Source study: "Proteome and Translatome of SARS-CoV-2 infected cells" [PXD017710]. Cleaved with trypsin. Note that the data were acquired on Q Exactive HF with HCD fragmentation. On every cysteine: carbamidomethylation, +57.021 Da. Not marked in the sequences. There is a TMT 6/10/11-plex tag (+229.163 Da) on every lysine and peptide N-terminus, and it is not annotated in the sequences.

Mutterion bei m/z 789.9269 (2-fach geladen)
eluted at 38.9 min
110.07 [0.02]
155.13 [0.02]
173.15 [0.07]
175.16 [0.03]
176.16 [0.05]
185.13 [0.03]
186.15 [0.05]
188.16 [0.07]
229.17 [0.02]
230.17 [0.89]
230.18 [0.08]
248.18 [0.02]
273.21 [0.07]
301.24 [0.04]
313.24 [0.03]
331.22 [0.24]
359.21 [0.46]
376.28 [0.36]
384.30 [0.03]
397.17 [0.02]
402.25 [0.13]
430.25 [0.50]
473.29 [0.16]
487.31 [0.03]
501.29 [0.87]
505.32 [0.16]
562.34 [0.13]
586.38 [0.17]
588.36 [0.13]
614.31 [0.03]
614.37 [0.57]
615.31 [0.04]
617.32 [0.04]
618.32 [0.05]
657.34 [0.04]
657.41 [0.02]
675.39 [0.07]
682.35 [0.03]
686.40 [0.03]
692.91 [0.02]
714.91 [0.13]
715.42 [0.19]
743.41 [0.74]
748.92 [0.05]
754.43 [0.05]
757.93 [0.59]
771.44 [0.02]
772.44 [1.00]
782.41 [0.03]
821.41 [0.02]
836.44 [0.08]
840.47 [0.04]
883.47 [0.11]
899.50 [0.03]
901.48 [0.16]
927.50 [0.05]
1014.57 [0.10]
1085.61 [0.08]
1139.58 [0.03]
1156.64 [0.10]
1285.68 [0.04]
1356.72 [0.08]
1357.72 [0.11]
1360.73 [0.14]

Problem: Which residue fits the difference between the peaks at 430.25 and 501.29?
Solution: Observed difference: 71.04. Matching residue: alanine (A). Residue mass: 71.04.

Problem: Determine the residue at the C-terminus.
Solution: The residue is lysine (K).

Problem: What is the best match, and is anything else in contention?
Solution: EAALEPSM(ox)EK
Conf.: very strong, 99%
Could also be: none

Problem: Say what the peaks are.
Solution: int AL 185.13, cleaved tag 230.17, a1 331.22, b1 359.21, y1 376.28, a2 402.25, b2 430.25, a3 473.29, y2-H2O 487.31, b3 501.29, y2 505.32, a4 586.38, y3-CH4SO 588.36, b4 614.37, y4-CH4SO 675.39, a5 715.42, b5 743.41, precursor-CH4SO²⁺ 757.93, y5-CH4SO 772.44, y5 836.44, b6 840.47, a7 899.50, y6-CH4SO 901.48, b7 927.50, y7-CH4SO 1014.57, y8-CH4SO 1085.61, b9-CH4SO 1139.58, y9-CH4SO 1156.64

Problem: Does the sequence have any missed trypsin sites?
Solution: Zero.